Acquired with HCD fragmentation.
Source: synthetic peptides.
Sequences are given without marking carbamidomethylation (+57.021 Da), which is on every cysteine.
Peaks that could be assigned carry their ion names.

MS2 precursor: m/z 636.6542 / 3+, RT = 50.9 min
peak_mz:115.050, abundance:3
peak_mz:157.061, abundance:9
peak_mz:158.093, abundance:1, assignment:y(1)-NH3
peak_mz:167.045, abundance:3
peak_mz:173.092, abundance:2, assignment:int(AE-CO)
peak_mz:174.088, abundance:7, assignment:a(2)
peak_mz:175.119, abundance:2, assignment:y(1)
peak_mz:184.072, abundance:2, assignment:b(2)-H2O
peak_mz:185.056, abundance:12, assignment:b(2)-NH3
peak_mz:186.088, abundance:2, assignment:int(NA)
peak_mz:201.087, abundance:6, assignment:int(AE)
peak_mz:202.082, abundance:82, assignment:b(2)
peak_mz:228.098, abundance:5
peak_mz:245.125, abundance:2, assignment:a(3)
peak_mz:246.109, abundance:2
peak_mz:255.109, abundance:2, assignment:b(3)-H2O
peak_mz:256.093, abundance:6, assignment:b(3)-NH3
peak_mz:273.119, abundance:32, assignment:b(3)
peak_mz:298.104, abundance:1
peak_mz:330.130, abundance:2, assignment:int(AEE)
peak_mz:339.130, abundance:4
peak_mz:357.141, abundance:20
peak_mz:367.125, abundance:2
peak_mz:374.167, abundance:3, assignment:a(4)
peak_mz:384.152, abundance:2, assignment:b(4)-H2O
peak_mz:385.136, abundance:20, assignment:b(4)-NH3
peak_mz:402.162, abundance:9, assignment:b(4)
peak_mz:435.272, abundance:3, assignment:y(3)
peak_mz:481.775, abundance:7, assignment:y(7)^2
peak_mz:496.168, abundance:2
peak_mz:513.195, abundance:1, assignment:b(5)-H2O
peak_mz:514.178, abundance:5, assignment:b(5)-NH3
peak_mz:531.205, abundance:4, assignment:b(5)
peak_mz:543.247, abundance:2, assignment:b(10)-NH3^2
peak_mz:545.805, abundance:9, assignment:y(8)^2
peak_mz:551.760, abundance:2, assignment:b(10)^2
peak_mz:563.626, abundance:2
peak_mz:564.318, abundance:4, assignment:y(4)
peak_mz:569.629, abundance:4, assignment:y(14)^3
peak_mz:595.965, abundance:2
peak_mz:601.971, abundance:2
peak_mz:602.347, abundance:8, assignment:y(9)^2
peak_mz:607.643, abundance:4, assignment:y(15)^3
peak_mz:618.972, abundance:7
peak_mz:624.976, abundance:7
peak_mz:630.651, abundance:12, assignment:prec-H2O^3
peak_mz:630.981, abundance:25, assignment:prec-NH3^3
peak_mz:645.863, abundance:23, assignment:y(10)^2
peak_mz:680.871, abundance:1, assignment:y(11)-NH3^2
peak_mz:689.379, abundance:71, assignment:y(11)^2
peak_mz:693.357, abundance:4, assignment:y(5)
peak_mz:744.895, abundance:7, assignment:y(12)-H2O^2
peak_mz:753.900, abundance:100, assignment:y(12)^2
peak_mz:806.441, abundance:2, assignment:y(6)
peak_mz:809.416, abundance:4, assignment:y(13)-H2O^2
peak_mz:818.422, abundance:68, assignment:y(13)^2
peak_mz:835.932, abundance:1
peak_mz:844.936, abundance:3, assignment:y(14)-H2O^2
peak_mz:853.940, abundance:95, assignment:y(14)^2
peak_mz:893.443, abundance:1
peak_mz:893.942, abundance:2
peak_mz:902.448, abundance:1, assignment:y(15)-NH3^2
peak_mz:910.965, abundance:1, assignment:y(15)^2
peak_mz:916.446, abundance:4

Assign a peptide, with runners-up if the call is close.
SNAEESSLQRLEELFR
Confidence: high, 99%